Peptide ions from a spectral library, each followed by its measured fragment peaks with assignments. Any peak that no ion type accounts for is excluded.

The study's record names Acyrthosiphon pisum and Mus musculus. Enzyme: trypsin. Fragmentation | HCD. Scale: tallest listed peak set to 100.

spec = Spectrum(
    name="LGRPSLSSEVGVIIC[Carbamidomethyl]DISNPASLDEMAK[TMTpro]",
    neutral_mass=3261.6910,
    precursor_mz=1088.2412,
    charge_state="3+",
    mz_values=[141.102, 169.097, 201.123, 229.118, 238.119, 256.129, 276.065, 305.215, 327.214, 389.149, 451.320, 484.240, 502.234, 522.357, 542.294, 591.828, 633.340, 648.371, 653.398, 764.430, 782.441, 839.414, 897.468, 927.490, 1010.552, 1026.560, 1083.581, 1097.584, 1154.654, 1168.623, 1182.649, 1265.674, 1295.733, 1408.817, 1466.750, 1683.875],
    intensity_values=[11.53, 15.45, 12.88, 9.75, 11.16, 12.45, 24.58, 11.42, 9.44, 31.13, 100.00, 14.64, 14.69, 69.24, 24.65, 24.26, 13.45, 10.00, 46.02, 12.39, 40.62, 13.18, 65.87, 31.27, 27.56, 22.69, 39.16, 39.84, 33.08, 12.10, 67.77, 56.84, 44.90, 24.19, 9.59, 15.41],
    assignment=["int(PA-CO)", "int(PA)", "int(SL)", "int(EV)", "int(PAS-H2O)", "int(PAS)", "int(C[Carbamidomethyl]D)", "tag ion", "b3", "int(IC[Carbamidomethyl]D)", "y1", "int(PASLD)", "int(IIC[Carbamidomethyl]D)", "y2", "b11++", "b12++", "y9++", "b13++", "y3", "y4-H2O", "y4", "y13-NH3++", "y5", "b9", "y6", "b10", "b11", "y7", "a12", "y8", "b12", "y9", "b13", "b14", "y11", "b16"]
)
Est. probability: 99%

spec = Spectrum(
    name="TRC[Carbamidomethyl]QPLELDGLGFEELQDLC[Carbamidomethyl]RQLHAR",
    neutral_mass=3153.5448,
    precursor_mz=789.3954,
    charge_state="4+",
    mz_values=[110.071, 120.081, 175.119, 177.102, 183.149, 205.097, 211.144, 215.139, 225.123, 243.134, 246.156, 273.626, 286.140, 322.153, 340.187, 378.695, 383.215, 443.216, 518.251, 527.290, 546.245, 568.299, 584.804, 624.359, 648.833, 705.375, 728.388, 756.382, 761.389, 769.896, 825.412, 825.911, 834.418, 857.430, 885.425, 907.952, 923.464, 927.457, 927.952, 936.462, 993.005, 998.509, 1013.006, 1021.516, 1036.548, 1053.575, 1070.025, 1070.522, 1079.029, 1113.537, 1135.571, 1151.575, 1170.558, 1191.088, 1200.092, 1279.633, 1340.663],
    intensity_values=[6.32, 19.14, 14.23, 7.71, 10.45, 3.68, 5.73, 3.55, 3.13, 3.24, 3.66, 4.73, 5.46, 9.76, 6.80, 4.77, 4.30, 6.09, 7.94, 21.66, 40.94, 3.19, 3.60, 4.35, 7.44, 17.22, 9.06, 17.94, 3.76, 21.95, 4.60, 5.98, 29.15, 8.10, 38.57, 23.90, 3.67, 3.39, 8.78, 100.00, 8.93, 4.25, 4.43, 38.94, 3.66, 4.55, 3.18, 5.32, 23.33, 11.72, 10.58, 5.20, 25.46, 3.20, 6.40, 4.14, 3.62],
    assignment=["imm(H)", "imm(F)", "y1", "int(GF-CO)", "int(PL-CO)", "int(GF)", "int(PL)", "int(LE-CO)", "int(LE-H2O)", "int(LE)", "y2", "b4++", "int(LDG)", "b5++", "int(PLE)", "b6++", "y3", "b7++", "a4", "y8++", "b4", "int(PLELD)", "y9++", "y5", "y10++", "y11++", "a6", "b6", "y12-NH3++", "y12++", "y13-H2O++", "y13-NH3++", "y13++", "a7", "b7", "y14++", "y7-NH3", "y15-H2O++", "y15-NH3++", "y15++", "y16++", "b8", "y17-NH3++", "y17++", "y8-NH3", "y8", "y18-H2O++", "y18-NH3++", "y18++", "b9", "y19++", "y9-NH3", "b10", "y20-H2O++", "y20++", "y10-NH3", "b12"]
)
Est. probability: 99%

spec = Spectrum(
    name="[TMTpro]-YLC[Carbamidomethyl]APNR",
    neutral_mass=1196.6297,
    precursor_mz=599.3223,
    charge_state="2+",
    mz_values=[112.087, 136.076, 158.092, 175.119, 229.130, 272.135, 305.215, 369.188, 386.215, 440.225, 440.283, 457.252, 468.278, 581.362, 590.809, 617.283, 713.341, 713.398, 730.366, 741.392, 784.433, 812.429],
    intensity_values=[15.62, 10.61, 17.84, 78.58, 15.09, 26.30, 19.27, 100.00, 38.35, 21.94, 17.95, 28.12, 55.83, 52.76, 9.85, 25.14, 6.86, 20.15, 38.44, 80.40, 15.81, 73.79],
    assignment=["imm(R-NH3)", "imm(Y)", "y1-NH3", "y1", "y4++", "y2-NH3", "tag ion", "y3-NH3", "y3", "y4-NH3", "a1", "y4", "b1", "b2", "precursor-NH3++", "y5", "y6-NH3", "a3", "y6", "b3", "a4", "b4"]
)
Est. probability: 98%